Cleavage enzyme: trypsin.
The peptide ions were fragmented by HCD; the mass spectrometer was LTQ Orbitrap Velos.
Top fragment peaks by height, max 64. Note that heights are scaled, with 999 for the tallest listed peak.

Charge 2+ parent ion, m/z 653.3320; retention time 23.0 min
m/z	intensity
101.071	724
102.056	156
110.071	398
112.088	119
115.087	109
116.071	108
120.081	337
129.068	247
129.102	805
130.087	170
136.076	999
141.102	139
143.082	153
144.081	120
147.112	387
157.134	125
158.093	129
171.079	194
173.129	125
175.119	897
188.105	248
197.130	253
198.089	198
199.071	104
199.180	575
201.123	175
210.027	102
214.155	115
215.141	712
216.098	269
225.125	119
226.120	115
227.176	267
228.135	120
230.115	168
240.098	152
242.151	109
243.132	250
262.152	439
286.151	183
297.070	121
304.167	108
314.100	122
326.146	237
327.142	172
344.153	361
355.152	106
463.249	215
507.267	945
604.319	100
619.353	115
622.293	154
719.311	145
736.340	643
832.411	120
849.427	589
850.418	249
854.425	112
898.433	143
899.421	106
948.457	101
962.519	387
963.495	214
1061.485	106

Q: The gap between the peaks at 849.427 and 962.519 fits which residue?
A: The spacing comes out at 113.092. That corresponds to leucine or isoleucine (L/I), residue mass 113.084.

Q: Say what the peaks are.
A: 101.071 = imm. Q, 112.088 = imm. R-NH3, 120.081 = imm. F, 158.093 = y1-NH3, 175.119 = y1, 188.105 = a2, 198.089 = b2-H2O, 199.071 = b2-NH3, 216.098 = b2, 286.151 = y2-NH3, 326.146 = b3-H2O, 344.153 = b3, 507.267 = y4, 622.293 = y5, 719.311 = y6-NH3, 736.340 = y6, 832.411 = y7-NH3, 849.427 = y7, 962.519 = y8

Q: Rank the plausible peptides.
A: NTQLINDGFQR
Posterior probability: 0.99

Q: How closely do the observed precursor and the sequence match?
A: Calculated m/z: 653.3309; error: +1.6 ppm.

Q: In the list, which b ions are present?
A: b2 and b3.

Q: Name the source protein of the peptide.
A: Zinc finger protein castor homolog 1 (Casz1, Q9CWL2), residues 577 to 587.